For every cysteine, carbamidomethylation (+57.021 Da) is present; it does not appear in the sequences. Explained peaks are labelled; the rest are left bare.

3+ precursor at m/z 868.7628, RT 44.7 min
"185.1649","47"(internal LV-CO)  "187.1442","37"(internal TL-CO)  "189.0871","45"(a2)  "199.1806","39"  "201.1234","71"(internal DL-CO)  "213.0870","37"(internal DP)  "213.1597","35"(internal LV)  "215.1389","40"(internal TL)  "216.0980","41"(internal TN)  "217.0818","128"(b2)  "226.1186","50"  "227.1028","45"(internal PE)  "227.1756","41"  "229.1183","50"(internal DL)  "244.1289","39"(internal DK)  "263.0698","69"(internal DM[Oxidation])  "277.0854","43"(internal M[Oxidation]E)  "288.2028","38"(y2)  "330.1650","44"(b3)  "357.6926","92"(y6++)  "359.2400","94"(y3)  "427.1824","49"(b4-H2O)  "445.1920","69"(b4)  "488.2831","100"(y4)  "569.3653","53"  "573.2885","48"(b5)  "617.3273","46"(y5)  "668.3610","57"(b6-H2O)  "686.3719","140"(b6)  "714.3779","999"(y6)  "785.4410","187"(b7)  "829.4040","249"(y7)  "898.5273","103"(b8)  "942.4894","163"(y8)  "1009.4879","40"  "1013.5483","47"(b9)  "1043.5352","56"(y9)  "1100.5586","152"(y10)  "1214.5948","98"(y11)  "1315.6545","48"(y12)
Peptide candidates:
- TDLDKLVIDM[Oxidation]ETNGTLDPEEAIR, probability 99%
Mods: oxidation on M10
Calculated monoisotopic mass: 2603.2636 Da
Intensity explained: 94%
Cleavages seen: 19 of 22
Protein: DNA-directed RNA polymerase subunit alpha (rpoA, B6EPU9)
Taxon: Aliivibrio salmonicida
Residues whose order the peaks leave open: T1-D2, M10-E11, I22-R23

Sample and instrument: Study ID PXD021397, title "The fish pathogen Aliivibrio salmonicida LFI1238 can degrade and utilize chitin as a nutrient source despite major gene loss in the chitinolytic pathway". Taxon: Aliivibrio salmonicida LFI1238. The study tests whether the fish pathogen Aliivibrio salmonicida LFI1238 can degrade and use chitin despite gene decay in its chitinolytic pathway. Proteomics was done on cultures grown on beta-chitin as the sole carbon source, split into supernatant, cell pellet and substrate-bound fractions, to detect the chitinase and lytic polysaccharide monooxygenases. The sample: strain: LFI1238; medium: minimal medium with 1% beta-chitin as sole carbon source; time: mid-exponential phase. The sample was digested using trypsin. Instrument: Q Exactive, HCD.